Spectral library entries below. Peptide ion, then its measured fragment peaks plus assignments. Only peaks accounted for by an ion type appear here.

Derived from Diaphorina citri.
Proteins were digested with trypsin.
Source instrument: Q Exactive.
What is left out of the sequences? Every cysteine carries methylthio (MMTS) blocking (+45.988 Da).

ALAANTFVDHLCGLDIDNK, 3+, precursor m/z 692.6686
143.081	5	int AA
147.113	11	y1
157.133	100	a2
185.128	66	b2
198.088	4	int NT-H2O
201.123	5	int LD-CO
216.098	8	int NT
229.119	4	int LD
244.128	10	y2-NH3
253.093	5	int DH
256.165	49	b3
257.124	6	int AAN
261.156	47	y2
287.134	4	int ANT
345.155	4	int NTF-H2O
358.172	9	y3-H2O
363.167	4	int NTF
366.177	5	int DHL
376.182	16	y3
489.269	16	y4
587.267	4	y10++
604.295	9	y5
767.855	9	y13++
774.398	7	y7
818.375	8	y14++
866.394	6	y15-H2O++
875.400	8	y15++
875.905	10	y15++ isotope
902.410	6	y16-NH3++
910.917	14	y16++
923.392	19	y8
937.435	5	y17-H2O++
946.443	21	y17++
1036.483	11	y9
1173.541	9	y10
1288.574	16	y11
1387.625	8	y12
Reliability: confident